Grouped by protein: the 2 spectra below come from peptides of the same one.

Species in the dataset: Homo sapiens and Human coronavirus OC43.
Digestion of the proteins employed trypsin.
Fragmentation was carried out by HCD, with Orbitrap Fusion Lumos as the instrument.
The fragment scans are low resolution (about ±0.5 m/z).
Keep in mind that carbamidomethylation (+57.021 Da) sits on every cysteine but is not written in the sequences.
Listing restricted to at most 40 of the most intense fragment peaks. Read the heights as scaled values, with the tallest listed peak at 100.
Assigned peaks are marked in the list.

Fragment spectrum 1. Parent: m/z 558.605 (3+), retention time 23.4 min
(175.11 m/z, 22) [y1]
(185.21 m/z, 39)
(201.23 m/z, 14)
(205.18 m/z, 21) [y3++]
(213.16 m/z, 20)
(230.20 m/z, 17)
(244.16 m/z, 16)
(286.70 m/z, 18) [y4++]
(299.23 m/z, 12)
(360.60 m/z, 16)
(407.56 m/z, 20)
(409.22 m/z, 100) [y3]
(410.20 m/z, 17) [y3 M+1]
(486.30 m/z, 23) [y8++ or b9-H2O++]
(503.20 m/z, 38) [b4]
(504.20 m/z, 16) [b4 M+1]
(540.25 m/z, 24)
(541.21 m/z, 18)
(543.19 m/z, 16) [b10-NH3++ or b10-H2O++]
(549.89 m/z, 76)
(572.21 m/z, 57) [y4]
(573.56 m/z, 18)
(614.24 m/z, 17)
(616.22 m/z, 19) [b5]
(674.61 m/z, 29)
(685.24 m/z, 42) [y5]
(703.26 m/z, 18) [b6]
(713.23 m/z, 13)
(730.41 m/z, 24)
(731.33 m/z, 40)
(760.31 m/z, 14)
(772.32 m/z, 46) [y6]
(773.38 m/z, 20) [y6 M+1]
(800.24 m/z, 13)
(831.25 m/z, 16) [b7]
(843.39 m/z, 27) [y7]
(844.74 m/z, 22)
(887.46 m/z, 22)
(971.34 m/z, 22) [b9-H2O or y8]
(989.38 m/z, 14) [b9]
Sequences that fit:
  SYHDLSQASLYPHR (high)

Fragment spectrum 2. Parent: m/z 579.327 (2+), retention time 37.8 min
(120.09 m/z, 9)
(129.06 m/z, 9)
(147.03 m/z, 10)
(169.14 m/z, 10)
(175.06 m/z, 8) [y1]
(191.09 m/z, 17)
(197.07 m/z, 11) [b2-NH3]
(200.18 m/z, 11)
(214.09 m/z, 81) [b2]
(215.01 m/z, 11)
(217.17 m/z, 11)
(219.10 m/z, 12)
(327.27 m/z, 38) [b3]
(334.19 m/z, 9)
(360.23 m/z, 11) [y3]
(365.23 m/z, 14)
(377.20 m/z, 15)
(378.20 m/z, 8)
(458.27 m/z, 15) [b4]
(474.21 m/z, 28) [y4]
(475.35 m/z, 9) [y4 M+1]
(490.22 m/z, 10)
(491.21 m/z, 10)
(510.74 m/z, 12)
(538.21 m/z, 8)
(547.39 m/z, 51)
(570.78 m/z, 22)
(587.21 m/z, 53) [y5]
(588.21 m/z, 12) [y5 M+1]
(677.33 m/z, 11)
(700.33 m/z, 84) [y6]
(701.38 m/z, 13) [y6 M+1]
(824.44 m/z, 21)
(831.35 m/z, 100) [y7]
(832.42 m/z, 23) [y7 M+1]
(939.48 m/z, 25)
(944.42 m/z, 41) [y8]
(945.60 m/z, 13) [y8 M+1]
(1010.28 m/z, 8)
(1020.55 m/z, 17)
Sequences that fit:
  VNIMLLNGQR (high)

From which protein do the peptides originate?
Tyrosine-protein phosphatase non-receptor type 13 (PTPN13, Q12923, Homo sapiens).